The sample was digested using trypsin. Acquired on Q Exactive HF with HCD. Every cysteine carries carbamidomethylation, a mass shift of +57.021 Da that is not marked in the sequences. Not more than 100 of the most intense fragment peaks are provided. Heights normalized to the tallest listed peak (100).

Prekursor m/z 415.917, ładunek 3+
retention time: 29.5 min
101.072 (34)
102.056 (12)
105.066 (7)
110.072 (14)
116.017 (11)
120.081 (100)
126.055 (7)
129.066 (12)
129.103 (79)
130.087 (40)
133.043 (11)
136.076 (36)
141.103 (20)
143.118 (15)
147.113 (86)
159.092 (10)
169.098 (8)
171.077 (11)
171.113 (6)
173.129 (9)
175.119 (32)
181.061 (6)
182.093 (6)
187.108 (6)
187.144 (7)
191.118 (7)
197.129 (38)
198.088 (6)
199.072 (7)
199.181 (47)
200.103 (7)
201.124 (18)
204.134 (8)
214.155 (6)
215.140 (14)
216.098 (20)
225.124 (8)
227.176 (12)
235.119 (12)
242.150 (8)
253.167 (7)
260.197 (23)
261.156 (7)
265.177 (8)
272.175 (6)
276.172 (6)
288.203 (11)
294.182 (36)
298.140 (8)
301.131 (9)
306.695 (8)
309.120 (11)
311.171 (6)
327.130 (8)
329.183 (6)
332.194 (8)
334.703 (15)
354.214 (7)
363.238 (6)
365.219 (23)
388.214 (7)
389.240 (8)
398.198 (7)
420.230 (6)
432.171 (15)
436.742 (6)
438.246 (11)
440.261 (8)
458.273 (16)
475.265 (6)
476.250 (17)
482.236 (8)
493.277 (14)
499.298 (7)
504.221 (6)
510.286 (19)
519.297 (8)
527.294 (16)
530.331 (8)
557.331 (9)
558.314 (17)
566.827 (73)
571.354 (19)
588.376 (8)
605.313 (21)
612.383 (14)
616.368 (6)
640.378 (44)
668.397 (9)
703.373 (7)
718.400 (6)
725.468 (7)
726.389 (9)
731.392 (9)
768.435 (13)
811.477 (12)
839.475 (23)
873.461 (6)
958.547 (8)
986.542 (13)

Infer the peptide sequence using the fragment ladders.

Precursor: m/z 415.917; charge: 3+; neutral mass: 1244.729 Da.

With water plus a proton (19.018) as the starting point, the y ladder from the C-terminus reads:
y1 147.113: +128.095 = K
y2 294.182: +147.069 = F
y3 365.219: +71.037 = A
y4 493.277: +128.058 = Q
Remaining mass between the last y ion and MH+: 752.46 = a gap, left open

b series, reading in from the N-terminus, initial value a proton (1.007):
b2 227.176: +226.169 = perhaps L/I + L/I
b(n) 640.378: +413.202 = a gap, left open

From b 640.378, y 493.277 and the neutral mass: 113.09 = L/I

These steps get as far as (226.169 Da)(413.202 Da)LQAFK, leaving the gaps open. L stands for leucine or isoleucine, which have the same mass.

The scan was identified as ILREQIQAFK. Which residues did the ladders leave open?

IL weighs 226.168, for the gap of 226.169.
REQ weighs 413.202, for the gap of 413.202.
Total: 1244.724 Da calculated, 1244.729 Da from the precursor.

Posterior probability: 99%
Peak labels: 147.113 [y1]; 294.182 [y2]; 365.219 [y3]; 493.277 [y4]; 510.286 [y8^2+]; 566.827 [y9^2+]; 227.176 [b2]; 640.378 [b5]; 129.103 [y1-18]; 130.087 [y1-17]; 276.172 [y2-18]; 475.265 [y4-18]; 476.250 [y4-17]; 558.314 [y9-17^2+]; 199.181 [a2]; 612.383 [a5]; 527.294 [int. LREQ]; 101.072 [immonium Q]; 102.056 [immonium E]; 120.081 [immonium F]